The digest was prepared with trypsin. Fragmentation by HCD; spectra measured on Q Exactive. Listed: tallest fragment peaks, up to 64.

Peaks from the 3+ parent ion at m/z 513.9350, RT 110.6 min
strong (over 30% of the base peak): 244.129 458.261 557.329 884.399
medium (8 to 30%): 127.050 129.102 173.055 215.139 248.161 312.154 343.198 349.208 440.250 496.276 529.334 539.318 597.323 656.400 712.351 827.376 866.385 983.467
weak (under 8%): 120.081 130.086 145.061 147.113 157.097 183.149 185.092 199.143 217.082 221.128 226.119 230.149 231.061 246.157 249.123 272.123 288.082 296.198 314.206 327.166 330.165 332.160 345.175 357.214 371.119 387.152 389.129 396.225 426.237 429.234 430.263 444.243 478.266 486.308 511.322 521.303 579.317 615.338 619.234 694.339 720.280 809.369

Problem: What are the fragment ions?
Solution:
147.113 y1 +K
248.161 y2 +T
349.208 y3 +T
496.276 y4 +F
597.323 y5 +T
712.351 y6 +D
827.376 y7 +D
884.399 y8 +G
983.467 y9 +V
244.129 b2 +KD
345.175 b3 +T
458.261 b4 +L
557.329 b5 +V
656.400 b6 +V
357.214 b7(2+) +G
129.102 y1-H2O
130.086 y1-NH3
230.149 y2-H2O
478.266 y4-H2O
579.317 y5-H2O
694.339 y6-H2O
809.369 y7-H2O
866.385 y8-H2O
226.119 b2-H2O
327.166 b3-H2O
440.250 b4-H2O
539.318 b5-H2O
430.263 a4
529.334 a5
145.061 int(GD-CO)
157.097 int(VG)
173.055 int(GD)
199.143 int(VV)
215.139 int(TL)
217.082 int(DT)
221.128 int(TF-CO)
231.061 int(DD)
249.123 int(TF)
272.123 int(VGD)
288.082 int(GDD)
296.198 int(TLV-H2O)
312.154 int(DTL-H2O)
314.206 int(TLV)
330.165 int(DTL)
387.152 int(VGDD)
389.129 int(GDDT)
429.234 int(DTLV)
120.081 imm(F)

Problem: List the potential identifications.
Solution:
1. KDTLVVGDDTFTTK - very strong, 99%

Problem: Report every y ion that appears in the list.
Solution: y1, y2, y3, y4, y5, y6, y7, y8 and y9.